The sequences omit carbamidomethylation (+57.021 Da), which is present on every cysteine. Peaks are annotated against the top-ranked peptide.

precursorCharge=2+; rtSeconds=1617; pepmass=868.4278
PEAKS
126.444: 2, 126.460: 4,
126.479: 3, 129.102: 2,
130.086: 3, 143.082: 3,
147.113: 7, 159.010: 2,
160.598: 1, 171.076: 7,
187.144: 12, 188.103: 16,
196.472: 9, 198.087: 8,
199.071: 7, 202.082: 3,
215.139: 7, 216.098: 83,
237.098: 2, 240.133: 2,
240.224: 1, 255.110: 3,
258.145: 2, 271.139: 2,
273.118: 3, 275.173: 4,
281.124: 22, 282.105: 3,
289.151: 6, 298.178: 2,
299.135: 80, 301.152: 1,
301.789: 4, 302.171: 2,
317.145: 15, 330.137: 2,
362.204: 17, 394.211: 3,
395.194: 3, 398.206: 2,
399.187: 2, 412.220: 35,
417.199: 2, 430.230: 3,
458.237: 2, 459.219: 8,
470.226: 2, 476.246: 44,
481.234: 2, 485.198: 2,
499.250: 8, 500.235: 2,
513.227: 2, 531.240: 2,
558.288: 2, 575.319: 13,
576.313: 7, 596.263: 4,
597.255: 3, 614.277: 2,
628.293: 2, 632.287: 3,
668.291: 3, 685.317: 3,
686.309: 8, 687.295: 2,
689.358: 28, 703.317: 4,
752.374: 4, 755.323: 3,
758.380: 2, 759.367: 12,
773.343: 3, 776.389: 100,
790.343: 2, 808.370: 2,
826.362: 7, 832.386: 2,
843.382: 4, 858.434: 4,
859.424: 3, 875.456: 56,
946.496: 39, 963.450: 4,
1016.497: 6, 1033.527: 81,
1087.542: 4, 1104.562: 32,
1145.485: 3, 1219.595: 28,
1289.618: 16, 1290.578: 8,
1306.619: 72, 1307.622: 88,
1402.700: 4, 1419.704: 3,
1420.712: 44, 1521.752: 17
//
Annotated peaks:
m/z 147.11: y1+ +K
m/z 275.17: y2+ +Q
m/z 362.20: y3+ +S
m/z 476.25: y4+ +N
m/z 575.32: y5+ +V
m/z 689.36: y6+ +N
m/z 776.39: y7+ +S
m/z 875.46: y8+ +V
m/z 946.50: y9+ +A
m/z 1033.53: y10+ +S
m/z 1104.56: y11+ +A
m/z 1219.60: y12+ +D
m/z 1306.62: y13+ +S
m/z 1419.70: y14+ +L
m/z 216.10: b2+ +NT
m/z 317.15: b3+ +T
m/z 430.23: b4+ +L
m/z 632.29: b6+ +SD
m/z 129.10: y1-H2O+
m/z 130.09: y1-NH3+
m/z 258.15: y2-NH3+
m/z 458.24: y4-H2O+
m/z 459.22: y4-NH3+
m/z 558.29: y5-NH3+
m/z 758.38: y7-H2O+
m/z 759.37: y7-NH3+
m/z 858.43: y8-NH3+
m/z 1016.50: y10-NH3+
m/z 1087.54: y11-NH3+
m/z 752.37: y15-NH3++
m/z 198.09: b2-H2O+
m/z 199.07: b2-NH3+
m/z 299.14: b3-H2O+
m/z 412.22: b4-H2O+
m/z 499.25: b5-H2O+
m/z 500.24: b5-NH3+
m/z 614.28: b6-H2O+
m/z 685.32: b7-H2O+
m/z 843.38: b9-H2O+
m/z 188.10: a2+
m/z 289.15: a3+
m/z 859.42: prec-H2O++
m/z 187.14: int(TL-CO)
m/z 202.08: int(SN)
m/z 215.14: int(TL)
m/z 301.15: int(VSN)
m/z 302.17: int(TLS)
m/z 417.20: int(TLSD)
m/z 1307.62: y13+ 13C
Candidates, best first:
1) NTTLSDASAVSNVNSQK, confident, 99%
Chemical formula: C69H118N22O30; Calculated mass: 1734.8384 Da; Matched intensity: 80%; Bond coverage: 15 of 16; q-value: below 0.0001; Species: Sordaria macrospora; Observed mass: 1734.841 Da; Stretches of unproven order: N1-T2

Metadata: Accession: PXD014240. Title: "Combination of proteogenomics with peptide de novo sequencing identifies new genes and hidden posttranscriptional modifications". The sample was obtained from Sordaria macrospora. Conditions of this sample: strain: R19027 (wild type); genotype: wild type; genome: PRJNA391581; material: mycelium; time: 7 days; medium: BMM liquid medium; method: trypsin digestion, pH 8. Protein cleavage by trypsin.